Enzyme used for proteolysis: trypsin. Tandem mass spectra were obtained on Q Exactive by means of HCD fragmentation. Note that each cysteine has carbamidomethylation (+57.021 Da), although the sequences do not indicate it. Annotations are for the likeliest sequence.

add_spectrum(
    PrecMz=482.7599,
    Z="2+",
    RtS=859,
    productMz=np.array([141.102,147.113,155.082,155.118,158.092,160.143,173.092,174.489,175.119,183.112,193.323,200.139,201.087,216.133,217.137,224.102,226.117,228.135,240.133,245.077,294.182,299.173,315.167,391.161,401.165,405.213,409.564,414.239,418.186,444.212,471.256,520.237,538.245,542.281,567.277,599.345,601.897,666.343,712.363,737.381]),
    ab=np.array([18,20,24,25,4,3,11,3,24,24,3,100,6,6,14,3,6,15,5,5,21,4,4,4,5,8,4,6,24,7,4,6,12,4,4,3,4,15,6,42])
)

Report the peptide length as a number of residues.
Its length is 8 residues.

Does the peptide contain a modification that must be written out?
No modifications to list.

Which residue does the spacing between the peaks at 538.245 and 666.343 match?
The distance between the peaks is 128.098, which fits the residue mass of lysine (K), 128.095.

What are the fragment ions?
m/z 147.113: y1 +K
m/z 294.182: y2 +F
m/z 538.245: y4 +DE
m/z 666.343: y5 +K
m/z 737.381: y6 +A
m/z 228.135: b2 +NI
m/z 299.173: b3 +A
m/z 405.213: y3-H2O
m/z 520.237: y4-H2O
m/z 200.139: a2
m/z 245.077: int. DE
m/z 315.167: int. AKD
m/z 444.212: int. AKDE

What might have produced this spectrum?
NIAKDEFK
P(correct): 98%

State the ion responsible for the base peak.
The ion observed at m/z 200.139 is a2. It represents the first 2 residues (NI), charge 1+, minus CO.

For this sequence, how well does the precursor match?
theoretical_mz=482.7585; error=+2.8 ppm.

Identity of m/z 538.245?
Ion: y4. m/z: 538.245. Corresponds to the last 4 residues (DEFK), charge 1+.